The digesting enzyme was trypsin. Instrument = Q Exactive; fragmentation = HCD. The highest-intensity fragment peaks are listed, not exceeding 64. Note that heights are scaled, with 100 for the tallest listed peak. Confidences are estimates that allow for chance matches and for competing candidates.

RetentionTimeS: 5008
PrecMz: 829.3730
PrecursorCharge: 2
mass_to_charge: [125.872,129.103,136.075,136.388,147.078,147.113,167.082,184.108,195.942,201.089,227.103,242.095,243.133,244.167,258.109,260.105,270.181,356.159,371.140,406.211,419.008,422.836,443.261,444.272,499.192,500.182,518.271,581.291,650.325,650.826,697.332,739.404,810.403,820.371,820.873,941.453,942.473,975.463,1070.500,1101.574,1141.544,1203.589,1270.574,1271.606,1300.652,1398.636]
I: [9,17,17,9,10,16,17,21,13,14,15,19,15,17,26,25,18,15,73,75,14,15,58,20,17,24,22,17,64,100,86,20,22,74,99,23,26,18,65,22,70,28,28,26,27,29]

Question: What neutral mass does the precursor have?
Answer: 1656.731 Da, obtained as 2 × (m/z − 1.00728).

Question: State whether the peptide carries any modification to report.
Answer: No modifications to list.

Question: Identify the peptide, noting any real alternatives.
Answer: QMQEAEMIYQAGMK [confident, 99%]

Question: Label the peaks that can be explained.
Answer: y1-18 129.103, immonium Y 136.075, y1 147.113, b2-18 242.095, int QE 258.109, b2 260.105, b3-17 371.140, y4 406.211, b4-18 499.192, b4-17 500.182, y6 697.332, prec-18(2+) 820.371, prec-18(2+) M+1 820.873, y8 941.453, y9 1070.500, y10 1141.544, y11 1270.574, y12 1398.636